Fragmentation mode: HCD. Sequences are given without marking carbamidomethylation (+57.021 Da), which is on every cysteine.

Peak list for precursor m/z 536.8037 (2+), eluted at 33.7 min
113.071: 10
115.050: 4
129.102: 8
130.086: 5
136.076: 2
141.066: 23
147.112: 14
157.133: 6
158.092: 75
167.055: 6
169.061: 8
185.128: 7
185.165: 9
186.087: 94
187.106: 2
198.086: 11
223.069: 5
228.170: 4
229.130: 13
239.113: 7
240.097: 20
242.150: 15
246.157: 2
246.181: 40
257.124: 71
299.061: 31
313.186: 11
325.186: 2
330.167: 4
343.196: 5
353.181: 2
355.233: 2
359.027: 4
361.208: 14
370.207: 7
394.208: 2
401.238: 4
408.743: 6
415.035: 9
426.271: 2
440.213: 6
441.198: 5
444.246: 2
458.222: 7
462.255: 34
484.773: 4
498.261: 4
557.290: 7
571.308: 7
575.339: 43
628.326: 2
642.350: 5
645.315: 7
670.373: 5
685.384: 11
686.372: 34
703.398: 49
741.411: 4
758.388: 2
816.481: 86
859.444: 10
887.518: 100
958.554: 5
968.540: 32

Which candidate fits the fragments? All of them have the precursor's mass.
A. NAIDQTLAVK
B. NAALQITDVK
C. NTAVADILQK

NAALQITDVK, option B.

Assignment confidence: near certain, 99%
Labelled peaks: y1+ +K = 147.112, y2+ +V = 246.181, y3+ +D = 361.208, y4+ +T = 462.255, y5+ +I = 575.339, y6+ +Q = 703.398, y7+ +L = 816.481, y7++ = 408.743, y8+ +A = 887.518, y9+ +A = 958.554, b2+ +NA = 186.087, b3+ +A = 257.124, b4+ +L = 370.207, b5+ +Q = 498.261, y1-H2O+ = 129.102, y1-NH3+ = 130.086, y2-H2O+ = 228.170, y3-H2O+ = 343.196, y4-H2O+ = 444.246, y6-H2O+ = 685.384, y6-NH3+ = 686.372, b2-NH3+ = 169.061, b3-H2O+ = 239.113, b3-NH3+ = 240.097, b4-NH3+ = 353.181, a2+ = 158.092, a3+ = 229.130, int. AL-CO = 157.133, int. AL = 185.128, int. LQ = 242.150, int. ALQ = 313.186, int. ITD = 330.167, int. LQI = 355.233, int. ALQI = 426.271, int. QITD = 458.222